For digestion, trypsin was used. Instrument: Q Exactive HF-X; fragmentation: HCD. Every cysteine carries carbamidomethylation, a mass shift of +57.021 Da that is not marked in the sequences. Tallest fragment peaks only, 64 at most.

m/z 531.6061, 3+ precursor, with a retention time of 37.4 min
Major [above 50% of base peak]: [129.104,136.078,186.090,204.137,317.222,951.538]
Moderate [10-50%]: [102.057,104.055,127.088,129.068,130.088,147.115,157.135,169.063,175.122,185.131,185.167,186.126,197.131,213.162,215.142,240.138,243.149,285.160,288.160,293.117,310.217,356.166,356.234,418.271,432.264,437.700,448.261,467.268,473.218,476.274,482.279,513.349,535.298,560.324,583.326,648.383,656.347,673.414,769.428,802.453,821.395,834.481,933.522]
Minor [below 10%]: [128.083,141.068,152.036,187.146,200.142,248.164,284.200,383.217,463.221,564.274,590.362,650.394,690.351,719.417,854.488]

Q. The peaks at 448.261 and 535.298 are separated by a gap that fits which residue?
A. The residue matching the gap of 87.037 is serine (S), residue mass 87.032.

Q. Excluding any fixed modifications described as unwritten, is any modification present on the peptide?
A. Negative.

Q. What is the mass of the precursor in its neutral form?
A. The neutral mass is 1591.796 Da, from (m/z − 1.00728) × 3.

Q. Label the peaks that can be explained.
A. 147.115 (y1 +K), 204.137 (y2 +G), 448.261 (y4 +PF), 535.298 (y5 +S), 648.383 (y6 +L), 719.417 (y7 +A), 356.166 (b6++), 437.700 (b7++ +Y), 473.218 (b8++ +A), 129.104 (y1-H2O), 130.088 (y1-NH3), 186.126 (y2-H2O), 564.274 (b10-H2O++), 463.221 (DYAL internal), 136.078 (Imm-Y)

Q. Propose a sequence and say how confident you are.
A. TSNRHDYALSPFGK (99%)

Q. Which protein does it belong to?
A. Phosphopentomutase (deoB, A0AAW9JTJ2, Carnobacterium maltaromaticum), residues 205 to 218.

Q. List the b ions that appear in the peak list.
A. b6, b7 and b8.

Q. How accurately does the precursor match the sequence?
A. Referenced to the computed m/z of 531.5987, the error is +13.9 ppm.

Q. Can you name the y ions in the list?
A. y1, y2, y4, y5, y6 and y7.